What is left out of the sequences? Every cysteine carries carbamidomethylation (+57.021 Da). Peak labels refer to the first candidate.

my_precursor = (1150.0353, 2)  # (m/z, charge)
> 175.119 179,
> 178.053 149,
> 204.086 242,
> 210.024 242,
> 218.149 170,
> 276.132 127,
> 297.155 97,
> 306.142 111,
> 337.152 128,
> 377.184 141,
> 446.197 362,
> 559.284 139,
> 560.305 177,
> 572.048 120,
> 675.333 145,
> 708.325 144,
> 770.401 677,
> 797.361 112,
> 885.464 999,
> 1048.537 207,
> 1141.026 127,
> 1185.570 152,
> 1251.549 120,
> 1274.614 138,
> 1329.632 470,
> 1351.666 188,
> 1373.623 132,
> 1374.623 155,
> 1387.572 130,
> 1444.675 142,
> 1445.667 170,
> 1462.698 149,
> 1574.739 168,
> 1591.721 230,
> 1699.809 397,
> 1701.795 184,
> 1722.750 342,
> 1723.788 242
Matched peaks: y2 +AK at 218.149, y5 +ENV at 560.305, y6 +D at 675.333, y8 +PI at 885.464, y9 +Y at 1048.537, y10 +H at 1185.570, y12 +GS at 1329.632, y13 +D at 1444.675, y14 +F at 1591.721, y15 +M at 1722.750, b3 +AGF at 276.132, b4 +T at 377.184, b7 +SIM at 708.325, b12 at 1251.549, y7-H2O at 770.401, y14-NH3 at 1574.739, b5-H2O at 446.197, b6-H2O at 559.284, precursor-H2O++ at 1141.026, internal-GFT at 306.142, y13 iso1 at 1445.667
Call: AGFTSIMFDGSHYPIDENVAK
ID confidence: 0.99
Theoretical neutral mass: 2298.0627 Da | Backbone bonds with an ion: 12 of 20 | Order not fixed by the main ion series: A1-F3, S5-I6, G10-S11, P14-I15, E17-V19, A20-K21

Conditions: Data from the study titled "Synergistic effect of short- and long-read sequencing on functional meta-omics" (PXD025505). Conditions of this sample: organism: human gut metagenome; material: feces; clinical group: healthy; extract: protein fraction from sequential DNA/RNA/protein extraction, in-gel tryptic digest. Proteolytic enzyme: trypsin. The spectra were recorded on Q Exactive HF.